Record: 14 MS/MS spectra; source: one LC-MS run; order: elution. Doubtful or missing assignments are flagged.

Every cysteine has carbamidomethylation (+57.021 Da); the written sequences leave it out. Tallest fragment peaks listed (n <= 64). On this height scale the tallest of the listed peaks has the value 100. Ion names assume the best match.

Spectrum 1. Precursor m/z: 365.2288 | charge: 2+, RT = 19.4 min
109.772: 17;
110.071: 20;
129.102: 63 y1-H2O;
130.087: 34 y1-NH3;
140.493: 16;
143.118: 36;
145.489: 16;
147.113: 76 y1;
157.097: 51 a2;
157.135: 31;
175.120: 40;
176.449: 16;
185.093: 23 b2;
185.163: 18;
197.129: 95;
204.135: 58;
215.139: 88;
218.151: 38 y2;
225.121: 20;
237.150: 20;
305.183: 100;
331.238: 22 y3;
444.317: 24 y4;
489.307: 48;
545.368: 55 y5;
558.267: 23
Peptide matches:
* SPTLLAK	0.99
Modified residues: none; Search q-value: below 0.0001

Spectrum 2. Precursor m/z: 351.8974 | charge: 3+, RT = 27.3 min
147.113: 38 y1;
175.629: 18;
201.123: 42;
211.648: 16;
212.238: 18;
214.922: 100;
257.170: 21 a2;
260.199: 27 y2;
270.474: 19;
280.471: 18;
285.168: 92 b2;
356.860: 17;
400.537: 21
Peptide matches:
* RQPVTVLLK	0.90
Modified residues: none; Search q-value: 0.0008; From protein: DNA-directed RNA polymerase subunit beta (rpoB, P9WGY9)

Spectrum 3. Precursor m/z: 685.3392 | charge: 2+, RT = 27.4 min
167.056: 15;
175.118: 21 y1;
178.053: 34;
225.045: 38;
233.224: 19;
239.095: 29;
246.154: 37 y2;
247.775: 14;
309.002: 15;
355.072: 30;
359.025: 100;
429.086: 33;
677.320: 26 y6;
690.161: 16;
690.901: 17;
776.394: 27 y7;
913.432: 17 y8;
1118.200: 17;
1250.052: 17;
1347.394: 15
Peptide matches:
* ELDVHVTSQDAR	0.90
Modified residues: none; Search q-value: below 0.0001; From protein: Ribose-phosphate pyrophosphokinase (prs, P9WKE3)

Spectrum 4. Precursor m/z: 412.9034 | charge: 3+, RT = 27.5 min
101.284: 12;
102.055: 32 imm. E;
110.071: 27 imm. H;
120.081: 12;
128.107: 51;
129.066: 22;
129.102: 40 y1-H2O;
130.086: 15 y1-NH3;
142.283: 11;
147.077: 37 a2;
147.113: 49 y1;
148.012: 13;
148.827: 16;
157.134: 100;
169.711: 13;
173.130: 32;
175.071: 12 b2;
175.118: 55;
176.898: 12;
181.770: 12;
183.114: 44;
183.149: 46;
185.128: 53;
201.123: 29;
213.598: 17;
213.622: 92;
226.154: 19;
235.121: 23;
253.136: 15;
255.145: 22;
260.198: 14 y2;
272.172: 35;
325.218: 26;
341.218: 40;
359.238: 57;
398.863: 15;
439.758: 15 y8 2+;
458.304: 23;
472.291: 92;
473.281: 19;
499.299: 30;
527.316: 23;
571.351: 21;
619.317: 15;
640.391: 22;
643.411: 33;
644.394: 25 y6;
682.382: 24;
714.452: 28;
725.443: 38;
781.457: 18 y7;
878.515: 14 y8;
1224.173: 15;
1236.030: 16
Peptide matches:
* SSLAPHEAALLK	0.90
Modified residues: none; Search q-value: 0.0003; From protein: Oxidative stress regulator AosR (aosR, P9WM25)

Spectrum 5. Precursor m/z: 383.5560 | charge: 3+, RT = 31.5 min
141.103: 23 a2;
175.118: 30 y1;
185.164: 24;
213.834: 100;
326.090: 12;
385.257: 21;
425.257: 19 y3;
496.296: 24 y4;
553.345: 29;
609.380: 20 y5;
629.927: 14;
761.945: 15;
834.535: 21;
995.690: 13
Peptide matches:
* APTNGVIAHLR	0.90
Modified residues: none; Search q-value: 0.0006; From protein: Type 1 encapsulin shell protein (enc, I6WZG6)

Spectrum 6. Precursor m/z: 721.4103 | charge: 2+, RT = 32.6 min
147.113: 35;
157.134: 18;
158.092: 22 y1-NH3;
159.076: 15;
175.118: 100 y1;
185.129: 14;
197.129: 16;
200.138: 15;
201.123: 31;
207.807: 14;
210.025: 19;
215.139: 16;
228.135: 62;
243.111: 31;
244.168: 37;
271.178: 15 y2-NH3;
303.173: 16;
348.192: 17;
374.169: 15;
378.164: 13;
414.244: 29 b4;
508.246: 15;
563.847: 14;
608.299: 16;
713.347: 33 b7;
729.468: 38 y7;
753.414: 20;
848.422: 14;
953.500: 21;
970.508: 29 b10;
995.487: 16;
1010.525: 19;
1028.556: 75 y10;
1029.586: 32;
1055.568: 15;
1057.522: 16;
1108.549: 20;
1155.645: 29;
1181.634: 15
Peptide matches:
* VSARPSDSVAIALR	0.90
Modified residues: none; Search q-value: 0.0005; From protein: Uncharacterized protein Rv1829 (Rv1829, P9WLR5)

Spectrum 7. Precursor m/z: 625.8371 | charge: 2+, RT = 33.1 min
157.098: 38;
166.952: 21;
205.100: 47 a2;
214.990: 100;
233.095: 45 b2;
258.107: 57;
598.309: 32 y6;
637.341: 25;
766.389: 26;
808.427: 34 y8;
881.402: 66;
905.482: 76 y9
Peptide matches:
* TMIPPLSAAGHR	0.90
Modified residues: none; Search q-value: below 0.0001; From protein: Haloalkane dehalogenase 1 (dhmA1, P9WMS3)

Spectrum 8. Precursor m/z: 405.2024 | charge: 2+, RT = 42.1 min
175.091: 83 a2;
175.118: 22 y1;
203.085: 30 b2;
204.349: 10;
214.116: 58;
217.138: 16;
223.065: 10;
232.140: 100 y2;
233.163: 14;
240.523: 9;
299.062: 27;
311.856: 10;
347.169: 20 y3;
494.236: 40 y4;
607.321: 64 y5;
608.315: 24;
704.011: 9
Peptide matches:
* AMLFDGR	0.99
Modified residues: none; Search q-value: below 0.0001; From protein: DNA-directed RNA polymerase subunit beta (rpoB, P9WGY9)

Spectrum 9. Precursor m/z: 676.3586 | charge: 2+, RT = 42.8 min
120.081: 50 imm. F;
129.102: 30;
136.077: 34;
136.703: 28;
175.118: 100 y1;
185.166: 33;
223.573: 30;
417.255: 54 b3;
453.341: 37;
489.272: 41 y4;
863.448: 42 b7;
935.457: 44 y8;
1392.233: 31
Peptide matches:
* LFRPSFDLNSR	0.90
Modified residues: none; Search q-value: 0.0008; From protein: 2-amino-4-hydroxy-6-hydroxymethyldihydropteridine pyrophosphokinase (folK, P9WNC7)

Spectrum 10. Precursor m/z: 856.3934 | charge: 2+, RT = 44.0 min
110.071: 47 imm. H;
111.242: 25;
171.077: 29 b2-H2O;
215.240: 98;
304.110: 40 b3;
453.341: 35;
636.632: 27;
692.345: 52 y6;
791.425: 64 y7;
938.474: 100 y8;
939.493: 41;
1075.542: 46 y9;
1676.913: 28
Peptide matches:
* STDFGEHFVNFQGAR	0.90
Modified residues: none; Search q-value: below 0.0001; From protein: Putative S-adenosyl-L-methionine-dependent methyltransferase Rv0281 (Rv0281, P9WFI9)

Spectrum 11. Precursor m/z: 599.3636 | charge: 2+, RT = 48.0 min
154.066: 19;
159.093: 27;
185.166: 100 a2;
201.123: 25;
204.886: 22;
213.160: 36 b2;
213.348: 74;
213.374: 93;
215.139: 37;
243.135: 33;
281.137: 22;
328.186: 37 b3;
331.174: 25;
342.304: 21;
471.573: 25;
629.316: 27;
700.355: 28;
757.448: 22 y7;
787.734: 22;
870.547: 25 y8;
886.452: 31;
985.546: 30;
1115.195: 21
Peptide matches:
* IVDIQLAQLGK	0.90
Modified residues: none; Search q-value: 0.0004; From protein: Chaperone protein ClpB (clpB, P9WPD1)

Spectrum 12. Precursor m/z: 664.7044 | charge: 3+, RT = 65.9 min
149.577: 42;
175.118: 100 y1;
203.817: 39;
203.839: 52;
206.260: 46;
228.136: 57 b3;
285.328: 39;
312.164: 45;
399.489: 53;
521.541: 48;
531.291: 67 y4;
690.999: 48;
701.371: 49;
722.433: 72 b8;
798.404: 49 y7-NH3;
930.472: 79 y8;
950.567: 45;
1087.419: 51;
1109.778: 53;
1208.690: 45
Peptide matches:
* LGGARPAVLNLDNGIQIDR	0.90
Modified residues: none; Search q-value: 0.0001

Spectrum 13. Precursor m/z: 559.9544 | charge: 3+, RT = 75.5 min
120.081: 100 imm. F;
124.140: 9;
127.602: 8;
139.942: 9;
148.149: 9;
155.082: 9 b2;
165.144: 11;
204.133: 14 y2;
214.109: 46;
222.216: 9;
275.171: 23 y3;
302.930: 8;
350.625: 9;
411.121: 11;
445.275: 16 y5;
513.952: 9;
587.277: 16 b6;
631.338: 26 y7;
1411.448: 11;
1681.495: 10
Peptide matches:
* GPFGEVIEAFADGLAGK	0.90
Modified residues: none; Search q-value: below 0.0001

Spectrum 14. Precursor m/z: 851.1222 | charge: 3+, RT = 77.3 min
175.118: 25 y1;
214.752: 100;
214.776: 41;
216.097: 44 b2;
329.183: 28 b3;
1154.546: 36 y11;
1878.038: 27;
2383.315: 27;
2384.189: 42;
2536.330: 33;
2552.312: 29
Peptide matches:
* SQILASGLTVSQLVSTAWAAASSFR	0.60
* other	0.40

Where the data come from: Organism: Mycobacterium tuberculosis. Cells grown statically in Middlebrook 7H9 with OADC, bead-beating lysis, SDS/DTT, 1D SDS-PAGE, in-gel trypsin digestion (fractionated or total load), C18 cleanup; nano-LC C18 with Q Exactive HF, data-dependent top-25 HCD. The protease used was trypsin.